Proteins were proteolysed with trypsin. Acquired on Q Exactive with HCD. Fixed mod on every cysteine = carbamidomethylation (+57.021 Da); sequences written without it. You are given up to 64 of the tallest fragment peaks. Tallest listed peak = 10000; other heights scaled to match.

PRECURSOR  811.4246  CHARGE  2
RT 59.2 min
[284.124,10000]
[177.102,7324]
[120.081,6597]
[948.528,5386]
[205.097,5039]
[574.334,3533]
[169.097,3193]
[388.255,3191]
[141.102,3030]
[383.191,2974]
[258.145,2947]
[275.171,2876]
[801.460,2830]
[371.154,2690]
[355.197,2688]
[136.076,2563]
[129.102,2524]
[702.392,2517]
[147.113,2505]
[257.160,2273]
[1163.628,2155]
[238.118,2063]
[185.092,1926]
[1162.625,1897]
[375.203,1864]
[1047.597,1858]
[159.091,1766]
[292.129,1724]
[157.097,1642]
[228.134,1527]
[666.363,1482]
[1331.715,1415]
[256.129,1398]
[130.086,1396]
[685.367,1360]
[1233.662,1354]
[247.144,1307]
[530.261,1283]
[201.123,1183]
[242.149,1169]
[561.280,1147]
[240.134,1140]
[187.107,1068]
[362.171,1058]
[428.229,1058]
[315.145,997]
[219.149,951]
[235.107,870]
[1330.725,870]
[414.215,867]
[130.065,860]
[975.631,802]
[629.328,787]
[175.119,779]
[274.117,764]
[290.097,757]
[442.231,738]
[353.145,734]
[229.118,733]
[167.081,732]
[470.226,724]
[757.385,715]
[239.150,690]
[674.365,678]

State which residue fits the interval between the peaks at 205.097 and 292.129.
It works out to 87.032, which fits serine (S) (residue mass 87.032).

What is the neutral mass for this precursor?
1620.835 Da, calculated as (m/z − 1.00728) × 2.

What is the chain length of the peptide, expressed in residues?
14 amino acid residues.

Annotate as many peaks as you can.
Imm-F = 120.081; y1-H2O = 129.102; y1-NH3 = 130.086; int PA-CO = 141.102; y1 = 147.113; int SP-CO = 157.097; Imm-W = 159.091; int SP-H2O = 167.081; int PA = 169.097; a2 = 177.102; int SP = 185.092; b2 = 205.097; int VF-CO = 219.149; int VQ = 228.134; int FS = 235.107; int SPA-H2O = 238.118; int LQ = 242.149; int VF = 247.144; int SPA = 256.129; y2-H2O = 257.160; y2-NH3 = 258.145; b3-H2O = 274.117; y2 = 275.171; int PAD = 284.124; b3 = 292.129; int QW = 315.145; int DVF = 362.171; int SPAD = 371.154; int FVQ = 375.203; int PADV = 383.191; y3 = 388.255; int VQW = 414.215; int QWL = 428.229; int PADVF = 530.261; int FVQW = 561.280; y4 = 574.334; int PADVFV = 629.328; y5-NH3 = 685.367; y5 = 702.392; y6 = 801.460; y7 = 948.528; y8 = 1047.597; y9 = 1162.625; y9 13C = 1163.628; y10 = 1233.662

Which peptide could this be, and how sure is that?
{"GFSPADVFVQWLQK": "99%"}

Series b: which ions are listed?
b2 and b3.

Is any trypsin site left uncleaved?
Missed cleavages: none.

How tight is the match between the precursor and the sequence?
The calculated m/z equals 811.4223; accordingly, the error equals +2.8 ppm.